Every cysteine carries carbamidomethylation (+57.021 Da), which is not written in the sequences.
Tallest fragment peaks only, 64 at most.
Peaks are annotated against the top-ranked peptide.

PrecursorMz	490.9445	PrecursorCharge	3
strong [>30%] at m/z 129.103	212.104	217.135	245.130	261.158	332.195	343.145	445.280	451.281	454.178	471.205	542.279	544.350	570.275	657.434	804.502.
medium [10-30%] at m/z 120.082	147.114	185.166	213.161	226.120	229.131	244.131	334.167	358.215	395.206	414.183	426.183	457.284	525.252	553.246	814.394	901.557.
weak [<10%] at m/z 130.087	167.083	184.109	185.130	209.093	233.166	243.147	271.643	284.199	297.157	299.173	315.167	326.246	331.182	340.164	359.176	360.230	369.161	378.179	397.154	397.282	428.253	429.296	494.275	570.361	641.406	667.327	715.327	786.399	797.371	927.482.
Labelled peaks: [(147.114, "y1 +K"), (261.158, "y2 +N"), (332.195, "y3 +A"), (445.280, "y4 +L"), (544.350, "y5 +V"), (657.434, "y6 +L"), (804.502, "y7 +F"), (901.557, "y8 +P"), (451.281, "y8^2+"), (212.104, "b2 +PN"), (343.145, "b3 +M"), (414.183, "b4 +A"), (471.205, "b5 +G"), (570.275, "b6 +V"), (667.327, "b7 +P"), (814.394, "b8 +F"), (927.482, "b9 +L"), (129.103, "y1-H2O"), (130.087, "y1-NH3"), (243.147, "y2-H2O"), (244.131, "y2-NH3"), (315.167, "y3-NH3"), (428.253, "y4-NH3"), (397.154, "b4-NH3"), (454.178, "b5-NH3"), (553.246, "b6-NH3"), (797.371, "b8-NH3"), (184.109, "a2"), (542.279, "a6"), (786.399, "a8"), (185.130, "LA internal"), (185.166, "LV-CO internal"), (213.161, "LV internal"), (217.135, "PF-CO internal"), (245.130, "PF internal"), (284.199, "VLA internal"), (299.173, "LAN internal"), (326.246, "LVL internal"), (358.215, "PFL internal"), (359.176, "MAGV internal"), (360.230, "FLV internal"), (397.282, "LVLA internal"), (457.284, "VPFL internal"), (641.406, "PFLVLA internal"), (120.082, "imm F")]
Sequences that fit:
  PNMAGVPFLVLANK (confident, 99%)
Formula: C68H111N17O17S; Calculated mass: 1469.8065 Da; Mass error: +3.5 ppm; Explained intensity: 87%; Protein match: ADP-ribosylation factor-like protein 11 (ARL11, Q969Q4); Protein positions: 110-123; Residues whose order the peaks leave open: P1-N2

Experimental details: Sample: Homo sapiens. Fragmented using HCD.